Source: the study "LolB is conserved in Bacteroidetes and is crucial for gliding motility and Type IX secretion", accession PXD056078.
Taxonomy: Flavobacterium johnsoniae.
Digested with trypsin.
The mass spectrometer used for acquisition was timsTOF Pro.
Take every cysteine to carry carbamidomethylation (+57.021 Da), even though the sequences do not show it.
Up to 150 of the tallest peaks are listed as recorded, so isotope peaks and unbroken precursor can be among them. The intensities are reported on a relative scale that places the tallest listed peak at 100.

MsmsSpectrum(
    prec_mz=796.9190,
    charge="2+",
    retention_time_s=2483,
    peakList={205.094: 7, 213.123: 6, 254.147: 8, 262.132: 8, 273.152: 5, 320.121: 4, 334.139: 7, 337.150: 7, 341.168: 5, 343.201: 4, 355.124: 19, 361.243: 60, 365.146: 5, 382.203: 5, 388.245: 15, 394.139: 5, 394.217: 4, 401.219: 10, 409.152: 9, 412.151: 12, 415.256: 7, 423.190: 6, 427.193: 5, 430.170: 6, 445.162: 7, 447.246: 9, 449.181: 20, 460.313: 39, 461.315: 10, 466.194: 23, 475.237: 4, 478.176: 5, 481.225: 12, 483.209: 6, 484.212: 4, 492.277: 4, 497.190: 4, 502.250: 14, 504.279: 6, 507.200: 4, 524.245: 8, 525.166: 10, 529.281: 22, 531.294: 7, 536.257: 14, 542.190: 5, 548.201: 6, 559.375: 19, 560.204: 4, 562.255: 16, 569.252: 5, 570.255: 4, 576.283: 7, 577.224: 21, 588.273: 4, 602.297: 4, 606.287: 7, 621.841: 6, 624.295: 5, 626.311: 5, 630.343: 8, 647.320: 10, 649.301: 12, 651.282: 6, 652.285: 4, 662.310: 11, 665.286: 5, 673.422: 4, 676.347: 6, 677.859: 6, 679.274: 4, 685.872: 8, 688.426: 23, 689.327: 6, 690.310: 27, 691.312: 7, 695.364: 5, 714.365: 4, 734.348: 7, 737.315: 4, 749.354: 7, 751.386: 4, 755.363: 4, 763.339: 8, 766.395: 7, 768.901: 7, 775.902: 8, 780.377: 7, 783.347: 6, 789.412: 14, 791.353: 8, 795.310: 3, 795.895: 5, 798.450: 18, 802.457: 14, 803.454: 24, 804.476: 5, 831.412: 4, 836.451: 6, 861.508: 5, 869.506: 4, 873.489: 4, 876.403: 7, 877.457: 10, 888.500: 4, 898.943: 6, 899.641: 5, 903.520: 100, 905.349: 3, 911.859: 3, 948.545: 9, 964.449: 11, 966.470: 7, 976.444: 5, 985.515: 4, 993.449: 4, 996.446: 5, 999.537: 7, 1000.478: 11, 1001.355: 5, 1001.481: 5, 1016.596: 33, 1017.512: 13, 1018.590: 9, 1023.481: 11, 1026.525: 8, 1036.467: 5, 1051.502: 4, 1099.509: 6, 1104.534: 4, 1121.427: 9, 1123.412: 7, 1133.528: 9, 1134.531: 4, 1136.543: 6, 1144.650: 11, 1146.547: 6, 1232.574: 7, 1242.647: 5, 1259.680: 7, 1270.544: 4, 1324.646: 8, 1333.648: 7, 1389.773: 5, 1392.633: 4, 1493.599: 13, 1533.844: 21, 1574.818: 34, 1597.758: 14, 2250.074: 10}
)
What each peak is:
361.243: y3
460.313: y4
559.375: y5
688.426: y6
802.457: y7
903.520: y8
1016.596: y9
1144.650: y10
1259.680: y11
630.343: y11++
205.094: b2
334.139: b3
577.224: b5
690.310: b6
791.353: b7
1133.528: b10
1232.574: b11
1333.648: b12
1242.647: y11-NH3
621.841: y11-NH3++
685.872: y12-H2O++
560.204: b5-NH3
662.310: a6
461.315: y4 isotope
691.312: b6 isotope
1134.531: b10 isotope
Interpretation: GFEDQLTNEVVTIK
Reliability: 99%
Modified residues: none; Formula: C70H113N17O25; Calculated mass: 1591.8094 Da; Share of listed intensity explained: 33%; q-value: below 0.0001; Organism: Flavobacterium johnsoniae; Residues whose order the peaks leave open: G1-F2, I13-K14